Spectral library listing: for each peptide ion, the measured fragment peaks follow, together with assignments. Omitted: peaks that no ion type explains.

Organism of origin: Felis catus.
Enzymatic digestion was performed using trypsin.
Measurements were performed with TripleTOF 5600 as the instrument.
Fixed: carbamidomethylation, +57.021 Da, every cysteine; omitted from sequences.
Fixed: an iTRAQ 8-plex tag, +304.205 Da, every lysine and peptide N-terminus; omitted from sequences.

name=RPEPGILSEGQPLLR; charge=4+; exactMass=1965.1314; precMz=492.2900
mass/charge,rel_int %,label
175.1170,79.8,y_1
288.1997,27.5,y_2
305.2108,57.6,cleaved tag
401.2895,27.5,y_3
452.2837,40.6,int(QPLL)
498.3447,100.0,y_4
683.4196,30.9,y_6
687.4113,25.7,b_3
824.4587,25.3,b_5-NH3
954.5569,48.5,b_6
1067.6517,29.4,b_7
Probability: 0.99

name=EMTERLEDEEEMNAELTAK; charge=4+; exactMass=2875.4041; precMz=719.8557
mass/charge,rel_int %,label
104.0510,11.3,imm. M
434.2527,32.8,b_1
451.3161,100.0,y_1
522.3517,53.2,y_2
623.3947,49.1,y_3
654.8196,28.7,b_8^2+
736.4946,11.7,y_4
783.8754,29.1,b_10^2+
970.9348,24.5,b_13^2+
1437.6711,27.7,b_9
1566.6993,35.0,b_10
1695.7844,94.6,b_11
1826.7966,29.7,b_12
Probability: 0.99

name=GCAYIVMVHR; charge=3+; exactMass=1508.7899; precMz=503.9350
mass/charge,rel_int %,label
110.0705,29.2,imm. H
136.0748,91.0,imm. Y
175.1187,60.7,y_1
237.1362,15.6,int(VH)
295.1497,22.2,y_2-NH3
305.2107,12.2,cleaved tag
362.2300,30.4,b_1
394.2204,14.5,y_3-NH3
494.2635,22.4,a_2
522.2626,59.7,b_2
542.2811,41.6,y_4
565.3098,35.2,a_3
593.2972,100.0,b_3
641.3671,50.3,y_5
754.4426,20.0,y_6
756.3733,23.8,b_4
Probability: 0.99